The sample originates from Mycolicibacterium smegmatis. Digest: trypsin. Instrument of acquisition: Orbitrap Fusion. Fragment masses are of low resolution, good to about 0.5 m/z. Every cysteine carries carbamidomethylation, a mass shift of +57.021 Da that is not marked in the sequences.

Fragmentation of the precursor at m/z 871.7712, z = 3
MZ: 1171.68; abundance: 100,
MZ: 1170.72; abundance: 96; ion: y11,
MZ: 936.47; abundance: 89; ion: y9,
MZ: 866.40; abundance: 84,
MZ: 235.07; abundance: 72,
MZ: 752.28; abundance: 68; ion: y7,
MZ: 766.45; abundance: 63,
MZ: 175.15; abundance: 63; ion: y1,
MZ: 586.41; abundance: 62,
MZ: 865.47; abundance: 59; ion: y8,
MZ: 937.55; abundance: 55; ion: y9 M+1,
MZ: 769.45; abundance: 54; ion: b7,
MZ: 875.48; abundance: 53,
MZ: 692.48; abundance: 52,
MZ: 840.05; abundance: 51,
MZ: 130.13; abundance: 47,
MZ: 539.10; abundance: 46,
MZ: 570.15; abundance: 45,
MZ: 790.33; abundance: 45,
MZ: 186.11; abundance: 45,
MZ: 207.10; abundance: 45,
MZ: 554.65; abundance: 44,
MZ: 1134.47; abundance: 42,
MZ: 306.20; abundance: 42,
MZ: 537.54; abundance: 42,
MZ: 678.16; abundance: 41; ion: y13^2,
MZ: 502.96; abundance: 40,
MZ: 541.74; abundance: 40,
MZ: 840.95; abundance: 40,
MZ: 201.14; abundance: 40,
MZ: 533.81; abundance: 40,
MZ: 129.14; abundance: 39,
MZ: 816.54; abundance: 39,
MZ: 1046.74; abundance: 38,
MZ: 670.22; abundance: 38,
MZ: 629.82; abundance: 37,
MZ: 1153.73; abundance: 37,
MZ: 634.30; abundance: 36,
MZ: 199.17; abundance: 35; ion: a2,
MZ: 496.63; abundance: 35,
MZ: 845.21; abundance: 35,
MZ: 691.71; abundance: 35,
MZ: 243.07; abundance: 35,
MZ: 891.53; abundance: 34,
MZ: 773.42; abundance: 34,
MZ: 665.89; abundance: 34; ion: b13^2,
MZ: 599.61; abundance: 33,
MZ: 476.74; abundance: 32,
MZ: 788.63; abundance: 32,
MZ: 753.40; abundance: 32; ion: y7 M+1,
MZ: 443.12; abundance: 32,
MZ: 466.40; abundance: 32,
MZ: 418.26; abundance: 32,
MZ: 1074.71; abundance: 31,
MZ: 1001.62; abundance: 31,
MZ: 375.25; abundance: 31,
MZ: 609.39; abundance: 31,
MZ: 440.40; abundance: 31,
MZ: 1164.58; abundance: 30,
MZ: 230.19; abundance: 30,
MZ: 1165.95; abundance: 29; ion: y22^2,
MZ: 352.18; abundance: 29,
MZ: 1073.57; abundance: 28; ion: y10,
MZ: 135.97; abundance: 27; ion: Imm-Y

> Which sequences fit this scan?
LLGSFNHGTM(ox)ANALPHAIGAQSAYR (0.99)

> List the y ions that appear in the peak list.
y1, y7, y8, y9, y10, y11, y13 and y22.